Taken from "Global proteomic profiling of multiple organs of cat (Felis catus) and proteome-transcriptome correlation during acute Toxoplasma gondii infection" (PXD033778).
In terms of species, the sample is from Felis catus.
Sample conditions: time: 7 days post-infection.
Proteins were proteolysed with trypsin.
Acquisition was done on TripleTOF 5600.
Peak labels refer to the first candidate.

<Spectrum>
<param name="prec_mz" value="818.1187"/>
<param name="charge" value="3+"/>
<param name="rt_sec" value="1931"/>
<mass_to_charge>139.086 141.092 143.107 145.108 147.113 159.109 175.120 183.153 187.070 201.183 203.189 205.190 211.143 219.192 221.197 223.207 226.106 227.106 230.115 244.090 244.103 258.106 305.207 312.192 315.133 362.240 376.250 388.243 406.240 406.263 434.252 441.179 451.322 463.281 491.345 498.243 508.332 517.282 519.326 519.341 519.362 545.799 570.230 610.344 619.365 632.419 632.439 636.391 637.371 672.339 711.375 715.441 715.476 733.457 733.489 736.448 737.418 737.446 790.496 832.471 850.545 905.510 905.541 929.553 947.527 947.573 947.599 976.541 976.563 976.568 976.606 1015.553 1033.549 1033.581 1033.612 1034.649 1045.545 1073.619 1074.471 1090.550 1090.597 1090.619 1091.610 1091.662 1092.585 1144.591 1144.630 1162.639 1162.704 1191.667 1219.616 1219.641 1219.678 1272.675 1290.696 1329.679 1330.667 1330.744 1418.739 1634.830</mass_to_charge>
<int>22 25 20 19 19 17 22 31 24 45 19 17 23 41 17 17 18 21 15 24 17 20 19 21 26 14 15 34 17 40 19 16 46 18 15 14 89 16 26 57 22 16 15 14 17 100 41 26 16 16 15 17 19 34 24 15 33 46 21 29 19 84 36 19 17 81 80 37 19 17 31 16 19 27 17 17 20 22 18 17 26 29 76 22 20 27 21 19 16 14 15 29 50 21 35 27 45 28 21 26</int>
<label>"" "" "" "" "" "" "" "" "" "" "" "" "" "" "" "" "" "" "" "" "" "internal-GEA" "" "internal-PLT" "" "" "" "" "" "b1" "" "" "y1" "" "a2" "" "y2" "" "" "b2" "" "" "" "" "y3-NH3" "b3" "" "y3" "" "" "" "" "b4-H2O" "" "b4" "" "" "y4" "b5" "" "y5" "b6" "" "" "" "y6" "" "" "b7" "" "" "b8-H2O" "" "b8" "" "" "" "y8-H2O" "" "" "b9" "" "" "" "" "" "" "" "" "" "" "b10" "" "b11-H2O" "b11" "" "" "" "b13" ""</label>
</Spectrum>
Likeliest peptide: (itraq8)-TLLTGDAGGEAAGSPLTQGK(itraq8) (prob. 0.99)
Molecular formula: C91[13C]14H178N28[15N]2O36; Calculated mass: 2451.3430 Da; Bond coverage: 18 of 19; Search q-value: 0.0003; Precursor neutral mass: 2451.334 Da; Stretches of unproven order: A12-G13